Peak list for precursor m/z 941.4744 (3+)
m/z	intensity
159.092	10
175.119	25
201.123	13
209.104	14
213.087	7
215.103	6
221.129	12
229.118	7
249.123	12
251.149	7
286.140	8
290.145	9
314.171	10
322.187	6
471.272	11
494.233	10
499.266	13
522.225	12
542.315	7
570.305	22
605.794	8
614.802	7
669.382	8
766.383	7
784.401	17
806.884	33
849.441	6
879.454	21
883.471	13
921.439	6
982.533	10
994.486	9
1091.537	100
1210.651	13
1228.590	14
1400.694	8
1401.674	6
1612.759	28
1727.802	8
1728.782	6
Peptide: TFLHAVDVVLDPDTAHPDLFLSEDR [near certain, 99%]
Formula: C127H192N32O41
Precursor error: +3.2 ppm
Intensity explained: 88%
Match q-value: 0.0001
Protein's organism: Homo sapiens
Precursor neutral mass: 2821.401 Da
Residues the ladder does not order: T1-F2, L3-H4, P12-D13, T14-A15, F20-E23
Peak annotations: y1 175.119 | int LS 201.123 | int HA 209.104 | int DP 213.087 | int VD 215.103 | a2 221.129 | int LD 229.118 | b2 249.123 | int LH 251.149 | int AVD 286.140 | y2 290.145 | int VDV 314.171 | int LHA 322.187 | a4 471.272 | b4 499.266 | b5 570.305 | y10-H2O^2+ 605.794 | y10^2+ 614.802 | b6 669.382 | y6 766.383 | b7 784.401 | y14^2+ 806.884 | y7 879.454 | b8 883.471 | b9 982.533 | y8 994.486 | y9 1091.537 | b11 1210.651 | y10 1228.590 | y12 1400.694 | y14 1612.759 | y15 1727.802

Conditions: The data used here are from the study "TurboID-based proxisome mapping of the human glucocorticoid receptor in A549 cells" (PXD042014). Taxon: Homo sapiens. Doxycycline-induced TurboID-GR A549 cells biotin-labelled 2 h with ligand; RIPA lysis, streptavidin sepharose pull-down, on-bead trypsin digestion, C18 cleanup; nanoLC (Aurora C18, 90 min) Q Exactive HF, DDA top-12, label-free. Sample conditions: strain: A549; material: cells; extract: streptavidin pull-down of biotinylated proteins. Enzymatic digestion was performed using trypsin. Fragmentation: HCD; instrument: Q Exactive HF.